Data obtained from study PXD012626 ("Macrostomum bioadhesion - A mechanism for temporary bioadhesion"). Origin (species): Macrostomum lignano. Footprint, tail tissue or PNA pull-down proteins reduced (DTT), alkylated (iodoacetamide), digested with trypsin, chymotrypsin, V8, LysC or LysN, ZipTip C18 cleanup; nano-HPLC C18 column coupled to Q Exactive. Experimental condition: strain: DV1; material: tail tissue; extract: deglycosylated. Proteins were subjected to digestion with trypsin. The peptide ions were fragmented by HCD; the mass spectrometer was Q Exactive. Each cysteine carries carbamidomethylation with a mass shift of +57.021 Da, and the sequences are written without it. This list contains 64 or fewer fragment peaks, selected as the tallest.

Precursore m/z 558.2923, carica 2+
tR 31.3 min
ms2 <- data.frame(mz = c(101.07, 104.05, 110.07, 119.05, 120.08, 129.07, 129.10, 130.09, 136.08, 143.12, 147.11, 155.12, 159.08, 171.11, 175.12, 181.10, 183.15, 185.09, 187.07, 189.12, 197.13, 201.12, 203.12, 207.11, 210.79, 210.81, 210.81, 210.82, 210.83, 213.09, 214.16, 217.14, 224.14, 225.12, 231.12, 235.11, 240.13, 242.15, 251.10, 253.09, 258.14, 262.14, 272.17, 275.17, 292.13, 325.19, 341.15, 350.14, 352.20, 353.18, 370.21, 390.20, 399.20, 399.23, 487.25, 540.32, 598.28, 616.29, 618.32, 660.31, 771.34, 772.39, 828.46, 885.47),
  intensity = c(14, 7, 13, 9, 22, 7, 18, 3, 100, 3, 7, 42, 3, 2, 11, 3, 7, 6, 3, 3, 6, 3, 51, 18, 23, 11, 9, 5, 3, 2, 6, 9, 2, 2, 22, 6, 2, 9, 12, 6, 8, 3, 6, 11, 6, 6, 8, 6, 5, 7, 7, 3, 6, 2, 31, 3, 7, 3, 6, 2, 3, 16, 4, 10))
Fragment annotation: y1 +K 147.11, y2 +Q 275.17, y3 +D 390.20, y4 +P 487.25, y5 +E 616.29, y7 +GV 772.39, y8 +L 885.47, b2 +VM 231.12, y1-H2O 129.10, y1-NH3 130.09, y2-NH3 258.14, y5-H2O 598.28, a2 203.12, internal PDQ 341.15, internal LGVE 399.23, imm(Q) 101.07, imm(M) 104.05
First choice: VMLGVEPDQK
Match confidence: very high
Close rivals: n/a
Mods: none; Formula: C48H82N12O16S; Monoisotopic mass: 1114.5692 Da; Precursor mass error: +0.7 ppm; Intensity explained: 33%; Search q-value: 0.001; Precursor neutral mass: 1114.570 Da; Order not shown by the fragments: V1-M2, G4-V5